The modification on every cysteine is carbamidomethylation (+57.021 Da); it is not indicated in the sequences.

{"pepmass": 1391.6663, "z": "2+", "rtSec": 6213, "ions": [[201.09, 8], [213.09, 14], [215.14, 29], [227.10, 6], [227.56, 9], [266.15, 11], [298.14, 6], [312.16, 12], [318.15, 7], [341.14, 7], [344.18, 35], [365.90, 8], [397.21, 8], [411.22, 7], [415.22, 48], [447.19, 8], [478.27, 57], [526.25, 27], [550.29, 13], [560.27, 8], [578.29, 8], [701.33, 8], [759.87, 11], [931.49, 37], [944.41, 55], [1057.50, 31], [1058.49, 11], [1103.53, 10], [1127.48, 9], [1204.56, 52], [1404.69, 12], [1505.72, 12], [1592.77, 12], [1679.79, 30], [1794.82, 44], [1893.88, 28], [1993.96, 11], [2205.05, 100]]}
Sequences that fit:
1) TLEAYPDVVDSSTSLFLGGESEFYR 99%
Modified residues: none
Elemental formula: C125H184N28O44
Calculated monoisotopic mass: 2781.3021 Da
Mass error: +5.7 ppm
Share of listed intensity explained: 77%
Cleavages seen: 14 of 24
Source protein: Protein HflC (hflC, Q1D7J8)
Residues: 281-305
Organism: Myxococcus xanthus
Ions assigned: 201.09 (int EA), 213.09 (int PD), 215.14 (b2), 312.16 (int PDV), 344.18 (b3), 397.21 (b4-H2O), 411.22 (int PDVV), 415.22 (b4), 447.19 (int AYPD), 526.25 (int PDVVD), 550.29 (a5), 560.27 (b5-H2O), 578.29 (b5), 701.33 (y5), 944.41 (y8), 1057.50 (y9), 1103.53 (b10), 1204.56 (y10), 1404.69 (y12), 1505.72 (y13), 1592.77 (y14), 1679.79 (y15), 1794.82 (y16), 1893.88 (y17), 2205.05 (y20)

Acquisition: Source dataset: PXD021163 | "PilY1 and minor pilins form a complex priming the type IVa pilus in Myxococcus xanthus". Sample: Myxococcus xanthus DK 1622. The sample: strain: DK1622 derivative. The digest was prepared with trypsin. For these measurements the instrument was Q Exactive.